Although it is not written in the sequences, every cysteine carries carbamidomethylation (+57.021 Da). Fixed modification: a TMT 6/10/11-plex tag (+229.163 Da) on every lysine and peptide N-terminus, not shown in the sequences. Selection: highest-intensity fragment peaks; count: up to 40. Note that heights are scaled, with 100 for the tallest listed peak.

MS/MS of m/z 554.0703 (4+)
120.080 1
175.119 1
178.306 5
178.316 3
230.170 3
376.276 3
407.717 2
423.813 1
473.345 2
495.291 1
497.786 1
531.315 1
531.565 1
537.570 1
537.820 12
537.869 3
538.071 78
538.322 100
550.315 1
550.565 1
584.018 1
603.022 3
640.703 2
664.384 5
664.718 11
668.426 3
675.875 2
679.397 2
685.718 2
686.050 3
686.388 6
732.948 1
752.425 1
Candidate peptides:
- SM[Oxidation]REEGGFEVIKK | strong, 90%
PTMs: oxidation on M2; Molecular formula: C89[13C]12H168N21[15N]3O28S; Error: +1.2 ppm; Explained intensity: 75%; Bond coverage: 7 of 12; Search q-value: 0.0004; Precursor neutral mass: 2212.252 Da
Assignments: immonium F (120.08) | tag ion (230.17) | y1 (376.28) | y3(2+) (423.81) | y4(2+) (473.35) | y5(2+) (537.87) | prec-CH4SO(4+) (538.07) | prec-CH4SO(4+) 13C (538.32) | y11(3+) (584.02) | y8(2+) (668.43) | y9(2+) (732.95)

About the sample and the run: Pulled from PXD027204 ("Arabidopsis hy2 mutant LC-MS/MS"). Sample: Arabidopsis thaliana. Conditions of this sample: strain: Col-4; material: seedlings; genotype: wild type; medium: half-strength Murashige and Skoog, 1% sucrose, agar; fraction: 5. The protease used was trypsin. MS/MS on Orbitrap Fusion Lumos, fragmentation by HCD.